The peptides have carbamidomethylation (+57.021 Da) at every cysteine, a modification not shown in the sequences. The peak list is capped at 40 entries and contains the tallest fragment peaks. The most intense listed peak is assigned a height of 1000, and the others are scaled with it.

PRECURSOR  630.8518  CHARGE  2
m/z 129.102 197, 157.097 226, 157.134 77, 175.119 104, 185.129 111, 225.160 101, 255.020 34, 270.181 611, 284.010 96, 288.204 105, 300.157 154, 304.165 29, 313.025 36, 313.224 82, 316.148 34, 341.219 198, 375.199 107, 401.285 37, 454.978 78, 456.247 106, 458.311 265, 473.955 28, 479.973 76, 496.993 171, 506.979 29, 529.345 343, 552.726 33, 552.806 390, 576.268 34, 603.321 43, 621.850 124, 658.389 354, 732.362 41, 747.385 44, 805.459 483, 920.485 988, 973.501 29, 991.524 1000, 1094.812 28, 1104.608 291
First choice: GVLADFEAGLLR - confident, 99%
Mods: none
Chemical formula: C57H93N15O17
Calculated mass: 1259.6874 Da
Error: +1.3 ppm
Matched intensity: 87%
Protein's organism: Homo sapiens
Measured neutral mass: 1259.689 Da
Order not shown by the fragments: G1-V2
Fragment ions:
* 991.52 = y9
* 920.49 = y8
* 270.18 = b3
* 805.46 = y7
* 552.81 = y10(2+)
* 658.39 = y6
* 529.35 = y5
* 1104.61 = y10
* 458.31 = y4
* 157.10 = b2
* 341.22 = b4
* 129.10 = a2
* 300.16 = internal-LAD
* 621.85 = precursor-H2O(2+)
* 185.13 = internal-LA
* 456.25 = b5
* 288.20 = y2
* 175.12 = y1
* 313.22 = a4
* 157.13 = internal-LA-CO
* 603.32 = b6
* 732.36 = b7
* 401.29 = y3
* 973.50 = b10

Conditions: This sample is of Homo sapiens origin. Method used for fragmentation: HCD.